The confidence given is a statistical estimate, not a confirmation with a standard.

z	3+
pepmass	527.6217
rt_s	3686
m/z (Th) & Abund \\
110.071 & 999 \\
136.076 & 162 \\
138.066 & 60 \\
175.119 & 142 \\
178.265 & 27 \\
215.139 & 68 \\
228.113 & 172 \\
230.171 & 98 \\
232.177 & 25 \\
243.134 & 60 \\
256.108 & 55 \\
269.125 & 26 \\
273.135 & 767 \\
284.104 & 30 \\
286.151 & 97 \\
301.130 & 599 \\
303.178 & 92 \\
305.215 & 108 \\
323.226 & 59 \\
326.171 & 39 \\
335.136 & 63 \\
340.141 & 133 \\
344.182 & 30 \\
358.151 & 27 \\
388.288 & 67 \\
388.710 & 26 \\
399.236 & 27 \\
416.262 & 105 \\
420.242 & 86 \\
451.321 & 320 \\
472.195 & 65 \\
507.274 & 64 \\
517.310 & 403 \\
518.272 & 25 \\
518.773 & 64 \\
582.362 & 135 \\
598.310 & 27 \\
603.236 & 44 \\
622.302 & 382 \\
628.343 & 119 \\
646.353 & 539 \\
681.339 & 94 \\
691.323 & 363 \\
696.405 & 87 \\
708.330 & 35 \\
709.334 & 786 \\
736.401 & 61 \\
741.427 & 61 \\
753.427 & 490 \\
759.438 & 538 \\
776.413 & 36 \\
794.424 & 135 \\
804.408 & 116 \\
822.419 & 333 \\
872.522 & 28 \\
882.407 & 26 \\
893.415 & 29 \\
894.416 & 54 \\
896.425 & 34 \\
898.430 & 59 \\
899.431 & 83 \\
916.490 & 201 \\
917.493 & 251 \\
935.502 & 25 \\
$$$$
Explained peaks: 709.334 [b4], 646.353 [y5], 759.438 [y6], 517.310 [y4], 622.302 [b3], 691.323 [b4-H2O], 822.419 [b5], 917.493 [b6-H2O], 175.119 [y1], 794.424 [a5], 628.343 [y5-H2O], 804.408 [b5-H2O], 305.215 [intact tag], 416.262 [y3], 286.151 [y2-NH3], 681.339 [a4], 303.178 [y2], 420.242 [b1], 215.139 [TL internal], 507.274 [b2], 741.427 [y6-H2O], 243.134 [LE internal], 326.171 [LET-H2O internal], 344.182 [LET internal], 872.522 [y7], 399.236 [y3-NH3], 935.502 [b6]
ID: (+304.21)-DSDSILETLQR
Match probability: 99%
Modified residues: a TMTpro tag on the N-terminus
Chemical formula: C60[13C]7H114N16[15N]2O25
Monoisotopic mass: 1579.8378 Da
Explained intensity: 49%
Bonds covered: 10 of 10
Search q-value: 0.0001
Protein: NADH dehydrogenase [ubiquinone] flavoprotein 2, mitochondrial (Ndufv2, Q9D6J6)
Protein positions: 143-153
Species: Mus musculus

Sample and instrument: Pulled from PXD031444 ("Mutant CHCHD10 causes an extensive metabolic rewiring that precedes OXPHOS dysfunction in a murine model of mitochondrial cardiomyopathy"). Sample organism: Mus musculus. Sample details: material: heart. For digestion, trypsin was used. MS instrument: Orbitrap Fusion Lumos | fragmentation: HCD.